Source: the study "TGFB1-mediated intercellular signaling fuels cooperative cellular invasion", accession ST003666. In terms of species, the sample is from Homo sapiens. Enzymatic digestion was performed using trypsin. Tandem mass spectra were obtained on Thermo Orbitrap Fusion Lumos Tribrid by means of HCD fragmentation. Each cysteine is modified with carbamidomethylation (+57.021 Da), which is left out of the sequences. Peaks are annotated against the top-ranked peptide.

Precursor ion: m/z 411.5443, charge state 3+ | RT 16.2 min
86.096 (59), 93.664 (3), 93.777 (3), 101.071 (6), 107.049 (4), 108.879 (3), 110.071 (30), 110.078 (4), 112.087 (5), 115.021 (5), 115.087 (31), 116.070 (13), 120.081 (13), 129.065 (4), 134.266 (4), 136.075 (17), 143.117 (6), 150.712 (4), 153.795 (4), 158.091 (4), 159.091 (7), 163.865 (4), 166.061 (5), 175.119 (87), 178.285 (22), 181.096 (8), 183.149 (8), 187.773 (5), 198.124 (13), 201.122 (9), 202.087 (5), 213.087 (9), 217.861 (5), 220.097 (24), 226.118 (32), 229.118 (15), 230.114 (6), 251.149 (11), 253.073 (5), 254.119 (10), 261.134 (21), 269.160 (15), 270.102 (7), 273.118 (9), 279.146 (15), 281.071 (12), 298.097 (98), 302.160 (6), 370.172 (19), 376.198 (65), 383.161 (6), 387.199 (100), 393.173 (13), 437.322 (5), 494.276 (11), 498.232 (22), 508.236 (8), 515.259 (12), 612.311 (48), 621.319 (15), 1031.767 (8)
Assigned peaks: y1 +R (175.119), y3 +PD (387.199), y4 +Q (515.259), y5 +P (612.311), b2 +CH (298.097), b4 +LP (508.236), b5 +I (621.319), y1-NH3 (158.091), y2-NH3 (273.118), y3-NH3 (370.172), y4-NH3 (498.232), b3-H2O (393.173), b5-H2O 2+ (302.160), a2 (270.102), internal-PQ-CO (198.124), internal-PD (213.087), internal-PQ (226.118), internal-HL (251.149), immonium L/I (86.096), immonium Q (101.071), immonium H (110.071), immonium R-NH3 (112.087)
Candidate sequences:
- CHLPIPQPDR, confident
Molecular formula: C53H85N17O15S | Calculated mass: 1231.6132 Da | Explained intensity: 60% | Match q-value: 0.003 | Precursor neutral mass: 1231.611 Da | Termini: one end was not made by the enzyme